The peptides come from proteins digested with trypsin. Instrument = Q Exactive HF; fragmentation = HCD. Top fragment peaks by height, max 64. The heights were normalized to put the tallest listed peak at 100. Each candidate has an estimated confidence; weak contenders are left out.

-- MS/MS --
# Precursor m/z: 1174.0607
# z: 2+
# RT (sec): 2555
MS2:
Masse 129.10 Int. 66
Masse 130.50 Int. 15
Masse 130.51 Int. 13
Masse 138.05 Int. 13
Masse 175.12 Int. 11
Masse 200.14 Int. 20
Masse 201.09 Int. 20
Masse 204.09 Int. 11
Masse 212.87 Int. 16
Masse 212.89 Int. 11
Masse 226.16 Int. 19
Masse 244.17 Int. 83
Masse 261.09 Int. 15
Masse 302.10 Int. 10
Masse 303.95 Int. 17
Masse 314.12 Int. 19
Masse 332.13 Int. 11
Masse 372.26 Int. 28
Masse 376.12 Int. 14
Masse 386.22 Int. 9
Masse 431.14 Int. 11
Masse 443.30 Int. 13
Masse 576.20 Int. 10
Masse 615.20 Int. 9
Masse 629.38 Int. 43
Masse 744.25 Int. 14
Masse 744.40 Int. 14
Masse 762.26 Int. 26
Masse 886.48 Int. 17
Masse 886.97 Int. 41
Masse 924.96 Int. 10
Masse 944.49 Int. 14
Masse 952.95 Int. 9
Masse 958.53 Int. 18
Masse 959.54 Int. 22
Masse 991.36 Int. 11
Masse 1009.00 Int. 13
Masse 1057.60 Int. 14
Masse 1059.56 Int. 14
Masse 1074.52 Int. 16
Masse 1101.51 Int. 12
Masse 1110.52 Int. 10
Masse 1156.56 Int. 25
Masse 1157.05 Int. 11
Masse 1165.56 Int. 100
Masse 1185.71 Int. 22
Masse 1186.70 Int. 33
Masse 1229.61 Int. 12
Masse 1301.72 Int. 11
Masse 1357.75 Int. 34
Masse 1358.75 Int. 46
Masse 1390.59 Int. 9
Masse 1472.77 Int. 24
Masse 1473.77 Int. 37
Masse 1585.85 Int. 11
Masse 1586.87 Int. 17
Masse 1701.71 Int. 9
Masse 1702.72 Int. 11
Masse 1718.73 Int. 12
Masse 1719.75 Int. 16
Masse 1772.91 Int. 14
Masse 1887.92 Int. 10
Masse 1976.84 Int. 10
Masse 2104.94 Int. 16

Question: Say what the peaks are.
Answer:
244.17  y2+
372.26  y3+
443.30  y4+
629.38  y5+
744.40  y6+
958.53  y8+
1057.60  y9+
1185.71  y10+
1357.75  y12+
1472.77  y13+
1585.85  y14+
886.48  y16++
201.09  b2+
332.13  b3+
576.20  b5+
762.26  b7+
1718.73  b16+
129.10  y1-H2O+
226.16  y2-H2O+
314.12  b3-H2O+
615.20  b6-H2O+
744.25  b7-H2O+
1701.71  b16-NH3+
1165.56  p-NH3++
200.14  int AK
261.09  int ME
302.10  int EDG
376.12  int MED
386.22  int WAK
431.14  int EDGE
959.54  y8+ M+1
1358.75  y12+ M+1
1473.77  y13+ M+1
1702.72  b16-NH3+ M+1
1719.75  b16+ M+1

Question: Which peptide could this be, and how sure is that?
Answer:
#1 EAMEDGEIDGN(+0.98)KVTLDWAKPK (0.95)

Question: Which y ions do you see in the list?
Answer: y2, y3, y4, y5, y6, y8, y9, y10, y12, y13, y14 and y16.

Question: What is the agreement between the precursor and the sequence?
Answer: Compared with the calculated m/z (1174.0597), the error amounts to +0.8 ppm.

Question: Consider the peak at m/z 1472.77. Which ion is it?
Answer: The annotation at m/z 1472.77 is y13+, which stands for the last 13 residues (DGNKVTLDWAKPK), charge 1+.